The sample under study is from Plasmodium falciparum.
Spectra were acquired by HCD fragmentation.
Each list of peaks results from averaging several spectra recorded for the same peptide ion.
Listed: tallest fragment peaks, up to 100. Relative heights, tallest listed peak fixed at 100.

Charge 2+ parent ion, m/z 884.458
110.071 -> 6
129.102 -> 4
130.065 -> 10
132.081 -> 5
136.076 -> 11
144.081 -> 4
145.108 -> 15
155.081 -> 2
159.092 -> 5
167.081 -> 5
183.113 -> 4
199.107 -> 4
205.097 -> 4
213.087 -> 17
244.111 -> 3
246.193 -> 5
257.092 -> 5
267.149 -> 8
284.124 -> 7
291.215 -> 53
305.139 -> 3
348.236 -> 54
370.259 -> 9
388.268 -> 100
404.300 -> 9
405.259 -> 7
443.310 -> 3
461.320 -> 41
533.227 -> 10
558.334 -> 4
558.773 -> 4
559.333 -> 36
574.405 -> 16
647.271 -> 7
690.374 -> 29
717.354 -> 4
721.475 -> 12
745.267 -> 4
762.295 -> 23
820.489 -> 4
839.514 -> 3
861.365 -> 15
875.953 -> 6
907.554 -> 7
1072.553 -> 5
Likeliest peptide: (itraq4)-C(cam)NNNDVWFILGK(itraq4)
Assignment confidence: very high, 99%
Mods: an iTRAQ 4-plex tag on the N-terminus, carbamidomethylation on C1 and an iTRAQ 4-plex tag on K12 | Calculated mass: 1766.9018 Da | Residues whose order the peaks leave open: none
Fragment assignments:
291.215: y1
348.236: y2
461.320: y3
574.405: y4
721.475: y5
907.554: y6
305.139: b1
533.227: b3
647.271: b4
762.295: b5
861.365: b6
443.310: y3-H2O
745.267: b5-NH3
875.953: p-NH3++
159.092: W immonium
145.108: whole tag